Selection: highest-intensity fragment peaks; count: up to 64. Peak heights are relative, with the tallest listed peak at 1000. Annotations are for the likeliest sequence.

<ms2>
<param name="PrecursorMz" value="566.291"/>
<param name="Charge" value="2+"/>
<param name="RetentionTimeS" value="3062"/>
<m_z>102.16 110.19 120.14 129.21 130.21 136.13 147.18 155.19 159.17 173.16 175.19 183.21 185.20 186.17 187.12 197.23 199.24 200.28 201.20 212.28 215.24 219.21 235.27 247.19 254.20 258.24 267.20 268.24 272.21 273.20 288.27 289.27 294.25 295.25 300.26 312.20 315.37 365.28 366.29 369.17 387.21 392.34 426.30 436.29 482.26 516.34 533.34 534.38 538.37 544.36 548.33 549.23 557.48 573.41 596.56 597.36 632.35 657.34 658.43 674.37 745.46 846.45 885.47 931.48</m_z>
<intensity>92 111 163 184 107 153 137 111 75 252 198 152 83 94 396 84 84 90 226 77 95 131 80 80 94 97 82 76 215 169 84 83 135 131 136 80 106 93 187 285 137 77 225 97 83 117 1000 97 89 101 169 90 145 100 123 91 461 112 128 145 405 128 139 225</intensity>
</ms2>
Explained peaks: 533.34 = y(4), 632.35 = y(5), 745.46 = y(6), 369.17 = b(4)-H2O, 173.16 = a(2), 201.20 = b(2), 931.48 = y(8), 272.21 = y(2)-NH3, 175.19 = y(1), 120.14 = F immonium, 183.21 = b(2)-H2O, 557.48 = p-H2O++, 387.21 = b(4), 516.34 = y(4)-NH3, 258.24 = b(3), 436.29 = y(3), 534.38 = y(4) isotope, 102.16 = a(1), 482.26 = b(5)-H2O
Plausible peptides: {"EAGEIVPFNR": "confident, 99%"}
Molecular formula: C50H78N14O16
Intensity explained: 45%
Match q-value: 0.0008
Protein's organism: Salmonella phage
Order taken from the database: E1-A2, F8-N9

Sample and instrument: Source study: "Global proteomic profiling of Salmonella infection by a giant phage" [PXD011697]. Biological source: Salmonella phage SPN3US. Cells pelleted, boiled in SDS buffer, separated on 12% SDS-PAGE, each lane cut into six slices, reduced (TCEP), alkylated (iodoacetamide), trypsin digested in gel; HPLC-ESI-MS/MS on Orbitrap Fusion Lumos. Recorded for this sample: material: cells; medium: M9CA medium with glucose. Digest: trypsin. Instrument of acquisition: Orbitrap Fusion Lumos. Fragment masses are of low resolution, good to about 0.5 m/z.